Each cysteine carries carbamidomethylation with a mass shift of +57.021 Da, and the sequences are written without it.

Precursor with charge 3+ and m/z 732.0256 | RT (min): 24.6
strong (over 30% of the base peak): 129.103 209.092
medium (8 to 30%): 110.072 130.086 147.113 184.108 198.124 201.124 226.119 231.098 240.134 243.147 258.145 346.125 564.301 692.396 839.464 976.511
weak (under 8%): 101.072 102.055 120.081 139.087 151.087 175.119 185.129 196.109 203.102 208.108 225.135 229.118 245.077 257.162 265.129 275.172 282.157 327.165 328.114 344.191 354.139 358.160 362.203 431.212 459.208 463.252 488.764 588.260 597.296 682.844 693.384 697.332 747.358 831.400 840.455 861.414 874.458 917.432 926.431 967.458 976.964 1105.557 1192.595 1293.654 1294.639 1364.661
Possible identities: {"NKTEDLEATSEHFKTTSQK": 0.99}
Error: +0.0 ppm; Precursor neutral mass: 2193.055 Da; Residues whose order the peaks leave open: N1-K2
Fragment annotation: 129.103 [y1-H2O+] | 110.072 [immonium H] | 226.119 [b2-NH3+] | 346.125 [internal-TED] | 243.147 [b2+] | 839.464 [y7+] | 147.113 [y1+] | 564.301 [y5+] | 130.086 [y1-NH3+] | 692.396 [y6+] | 976.511 [y8+] | 201.124 [internal-DL-CO] | 258.145 [y2-NH3+] | 231.098 [internal-TE] | 1192.595 [y10+] | 344.191 [b3+] | 358.160 [internal-EDL] | 225.135 [b2-H2O+] | 102.055 [immonium E] | 203.102 [internal-TT] | 1293.654 [y11+] | 362.203 [y3+] | 463.252 [y4+] | 229.118 [internal-DL] | 488.764 [y8++] | 328.114 [internal-TED-H2O] | 682.844 [y12++] | 1364.661 [y12+] | 327.165 [b3-NH3+] | 245.077 [internal-ED] | 120.081 [immonium F] | 967.458 [y17-H2O++] | 354.139 [internal-SEH] | 588.260 [b5+] | 101.072 [immonium Q] | 747.358 [y13++] | 257.162 [y2-H2O+] | 861.414 [y15++] | 459.208 [internal-TEDL] | 275.172 [y2+] | 1105.557 [y9+] | 917.432 [y16-NH3++]

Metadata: The sample material stems from Homo sapiens. Experimental condition: material: peripheral blood mononuclear cells; treatment: untreated control; extract: cytoplasmic proteins; method: LC-MS/MS, Q Exactive. Proteins were subjected to digestion with trypsin. These are HCD spectra.